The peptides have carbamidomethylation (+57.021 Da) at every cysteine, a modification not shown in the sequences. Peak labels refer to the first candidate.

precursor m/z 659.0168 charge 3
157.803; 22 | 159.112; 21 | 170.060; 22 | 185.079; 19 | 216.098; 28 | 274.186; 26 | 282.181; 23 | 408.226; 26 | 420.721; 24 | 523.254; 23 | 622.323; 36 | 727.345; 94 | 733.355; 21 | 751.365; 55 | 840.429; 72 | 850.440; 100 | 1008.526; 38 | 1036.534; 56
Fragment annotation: y3 408.226; y4 523.254; y5 622.323; y6 751.365; y7 850.440; y9 1036.534; b7 727.345; b8 840.429; y6-H2O 733.355; b10-H2O 1008.526; int. PAL 282.181
First choice: VQM(+15.99)SPPALVSVVEVDNFK (probable, 90%)
Precursor mass error: +7.8 ppm | Matched intensity: 77% | Bonds covered: 8 of 17

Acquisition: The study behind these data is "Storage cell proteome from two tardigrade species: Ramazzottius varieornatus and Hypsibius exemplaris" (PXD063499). Organisms in this study: Ramazzottius varieornatus and Hypsibius exemplaris. Conditions of this sample: material: storage cells; treatment: starved 48 h. The proteins had been digested by trypsin. Recorded with HCD fragmentation (instrument: Orbitrap Exploris 480).